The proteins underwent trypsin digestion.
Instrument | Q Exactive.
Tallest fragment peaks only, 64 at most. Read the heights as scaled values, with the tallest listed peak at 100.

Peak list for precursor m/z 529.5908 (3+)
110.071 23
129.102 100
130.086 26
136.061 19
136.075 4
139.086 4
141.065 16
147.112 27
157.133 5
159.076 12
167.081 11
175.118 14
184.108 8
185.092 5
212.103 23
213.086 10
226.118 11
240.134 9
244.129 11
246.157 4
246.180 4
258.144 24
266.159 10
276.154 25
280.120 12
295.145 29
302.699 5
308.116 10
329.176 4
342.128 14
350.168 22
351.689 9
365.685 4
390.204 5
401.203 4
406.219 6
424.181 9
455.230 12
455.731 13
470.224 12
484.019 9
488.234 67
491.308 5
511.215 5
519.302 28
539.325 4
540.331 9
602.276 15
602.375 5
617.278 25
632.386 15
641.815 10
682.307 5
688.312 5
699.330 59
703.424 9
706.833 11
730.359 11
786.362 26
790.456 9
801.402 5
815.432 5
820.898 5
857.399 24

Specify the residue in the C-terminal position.
Lysine (K).

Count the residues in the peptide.
14 residues.

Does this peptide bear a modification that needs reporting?
Yes. Present: phosphorylation on S3.

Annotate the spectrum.
147.112 is y1+, 276.154 is y2+, 488.234 is y4+, 602.276 is y5+, 699.330 is y6+, 350.168 is y6++, 786.362 is y7+, 857.399 is y8+, 266.159 is b2+, 617.278 is b5+, 730.359 is b6+, 365.685 is b6++, 801.402 is b7+, 401.203 is b7++, 129.102 is y1-H2O+, 130.086 is y1-NH3+, 258.144 is y2-H2O+, 470.224 is y4-H2O+, 682.307 is y6-NH3+, 406.219 is b4-H3PO4+, 519.302 is b5-H3PO4+, 632.386 is b6-H3PO4+, 703.424 is b7-H3PO4+, 790.456 is b8-H3PO4+, 141.065 is internal AS-H2O, 159.076 is internal AS, 167.081 is internal SP-H2O, 184.108 is internal PN-CO, 185.092 is internal SP, 212.103 is internal PN, 213.086 is internal PD, 342.128 is internal PDE, 424.181 is internal PNPD, 110.071 is imm H

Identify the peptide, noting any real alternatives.
1) KHS[Phospho]AILASPNPDEK	near certain

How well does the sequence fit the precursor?
The theoretical m/z is 529.5907, which gives an error of +0.3 ppm.

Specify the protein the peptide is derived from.
Syntaxin-1A (Stx1a, P32851, Rattus norvegicus), residues 57 to 70 (other genes whose proteins hold it: 3).

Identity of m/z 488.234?
Peak m/z 488.234 -> y4+: the last 4 residues (PDEK), charge 1+.

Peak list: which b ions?
b2, b5, b6 and b7.